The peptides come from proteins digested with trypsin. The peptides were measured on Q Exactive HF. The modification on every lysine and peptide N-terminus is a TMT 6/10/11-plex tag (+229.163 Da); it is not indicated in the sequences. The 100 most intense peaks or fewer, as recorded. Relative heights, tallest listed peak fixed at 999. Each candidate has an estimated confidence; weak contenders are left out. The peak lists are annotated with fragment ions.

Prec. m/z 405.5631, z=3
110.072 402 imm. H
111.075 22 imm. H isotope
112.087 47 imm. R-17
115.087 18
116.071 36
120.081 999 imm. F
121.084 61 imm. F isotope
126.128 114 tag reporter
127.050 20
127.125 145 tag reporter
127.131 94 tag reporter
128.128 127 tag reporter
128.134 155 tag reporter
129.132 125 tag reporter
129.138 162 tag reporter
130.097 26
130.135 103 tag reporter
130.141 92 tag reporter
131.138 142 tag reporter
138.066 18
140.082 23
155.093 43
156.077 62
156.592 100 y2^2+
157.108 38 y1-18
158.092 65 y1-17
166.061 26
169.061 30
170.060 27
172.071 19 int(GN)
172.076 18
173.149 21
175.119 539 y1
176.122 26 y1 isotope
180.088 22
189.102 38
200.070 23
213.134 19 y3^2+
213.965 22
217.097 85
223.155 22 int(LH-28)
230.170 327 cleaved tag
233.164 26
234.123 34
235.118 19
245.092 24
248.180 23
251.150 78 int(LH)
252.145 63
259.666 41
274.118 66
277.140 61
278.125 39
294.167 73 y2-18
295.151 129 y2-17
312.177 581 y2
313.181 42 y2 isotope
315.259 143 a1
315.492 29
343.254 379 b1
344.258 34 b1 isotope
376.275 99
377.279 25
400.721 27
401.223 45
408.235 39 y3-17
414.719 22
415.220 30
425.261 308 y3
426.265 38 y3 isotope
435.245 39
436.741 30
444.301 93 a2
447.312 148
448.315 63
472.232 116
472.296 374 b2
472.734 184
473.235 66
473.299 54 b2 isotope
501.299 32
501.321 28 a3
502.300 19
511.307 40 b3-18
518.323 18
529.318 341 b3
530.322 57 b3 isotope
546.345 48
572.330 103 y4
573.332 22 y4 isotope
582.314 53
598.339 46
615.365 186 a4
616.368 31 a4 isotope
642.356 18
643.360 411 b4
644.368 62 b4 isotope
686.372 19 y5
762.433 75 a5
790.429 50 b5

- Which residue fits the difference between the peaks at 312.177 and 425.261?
  The peaks are 113.084 apart, matching leucine or isoleucine (L/I) with residue mass 113.084.

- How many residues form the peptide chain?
  Residues: 8.

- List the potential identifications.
  LEGNFLHR
Confidence: confident

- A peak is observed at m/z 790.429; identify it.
  The ion b5 gives the peak at m/z 790.429; it corresponds to the first 5 residues (LEGNF), charge 1+.

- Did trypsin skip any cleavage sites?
  No, none.